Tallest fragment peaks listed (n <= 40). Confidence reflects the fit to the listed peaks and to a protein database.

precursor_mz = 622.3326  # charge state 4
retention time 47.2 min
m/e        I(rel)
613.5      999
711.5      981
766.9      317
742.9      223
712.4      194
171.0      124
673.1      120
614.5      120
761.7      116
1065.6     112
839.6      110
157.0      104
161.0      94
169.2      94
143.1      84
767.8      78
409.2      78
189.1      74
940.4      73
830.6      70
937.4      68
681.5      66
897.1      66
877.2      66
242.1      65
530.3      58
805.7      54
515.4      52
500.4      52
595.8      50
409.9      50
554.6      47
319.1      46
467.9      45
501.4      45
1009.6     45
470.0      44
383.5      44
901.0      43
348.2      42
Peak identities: 157.0 y(1)-H2O, 161.0 a(2), 171.0 b(2)-H2O, 189.1 b(2), 242.1 b(3)-H2O, 500.4 y(8)²⁺, 613.5 y(10)²⁺, 673.1 y(17)³⁺, 711.5 y(12)²⁺, 766.9 y(20)³⁺, 830.6 y(14)-H2O²⁺, 839.6 y(14)²⁺, 897.1 y(15)²⁺, 937.4 b(9), 940.4 y(16)²⁺, 1065.6 y(18)²⁺ or b(10)
Candidate peptides:
  STAPLHSDQQPVPEQLRIQVSR (0.90)
Elemental formula: C106H176N34O35; Calculated monoisotopic mass: 2485.3037 Da; Precursor error: -1.0 ppm; Intensity explained: 66%; Organism: Mus musculus; Precursor neutral mass: 2485.301 Da

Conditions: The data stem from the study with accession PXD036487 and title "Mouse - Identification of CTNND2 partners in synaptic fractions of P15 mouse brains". Sample origin: Mus musculus. Sample details: strain: Swiss; material: brain synaptic membrane fraction; time: postnatal day 15. Protease: trypsin. The instrument was Orbitrap Fusion, and the fragmentation method was HCD. The fragment scans are low resolution (about ±0.5 m/z).